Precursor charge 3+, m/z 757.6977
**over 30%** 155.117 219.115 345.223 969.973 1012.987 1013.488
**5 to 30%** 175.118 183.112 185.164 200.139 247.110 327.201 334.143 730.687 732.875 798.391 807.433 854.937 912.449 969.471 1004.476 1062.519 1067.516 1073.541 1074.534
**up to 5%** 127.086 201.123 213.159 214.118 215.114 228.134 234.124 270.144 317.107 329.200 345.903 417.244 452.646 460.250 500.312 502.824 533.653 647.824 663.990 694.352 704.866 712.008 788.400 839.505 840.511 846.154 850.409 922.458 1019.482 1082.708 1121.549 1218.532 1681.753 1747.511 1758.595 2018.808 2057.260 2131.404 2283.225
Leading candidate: M(+15.99)VSNDLMGITRDDLAYDLGR (confidence 99%)
Theoretical neutral mass: 2270.0671 Da; Share of listed intensity explained: 72%; Organism: Candidatus Thiodictyon
Explained peaks:
mz,ion
175.118,y1+
183.112,b2-CH4SO+
215.114,y2-NH3+
219.115,a2+
247.110,b2+
270.144,b3-CH4SO+
317.107,int(SND)
334.143,b3+
345.223,y3+
460.250,y4+
647.824,y11++
694.352,y6+
732.875,y13++
798.391,y14++
807.433,y7+
854.937,y15++
912.449,y16++
922.458,y8+
969.471,y17++
969.973,y17++ isotope
1004.476,y18-NH3++
1012.987,y18++
1013.488,y18++ isotope
1019.482,y9-H2O+
1062.519,y19++
Probable second peptide in the scan: LVNIGDLGGWAAAQK [z=2] - b2+ 213.159, b3+ 327.201, y4+ 417.244, y8+ 788.400, y11+ 1073.541

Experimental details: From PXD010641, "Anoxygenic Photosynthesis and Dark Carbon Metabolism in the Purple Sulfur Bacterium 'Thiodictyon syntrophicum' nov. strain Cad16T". The sample was prepared from Candidatus Thiodictyon syntrophicum str. Cad16. Conditions of this sample: strain: Cad16T; genome: GCA_002813775.1; material: cells from in situ dialysis bag culture; medium: autotrophic Pfennig's medium II; setting: Lake Cadagno chemocline, in situ. Proteolysis was carried out with trypsin. Note that the data were acquired on Q Exactive with HCD fragmentation.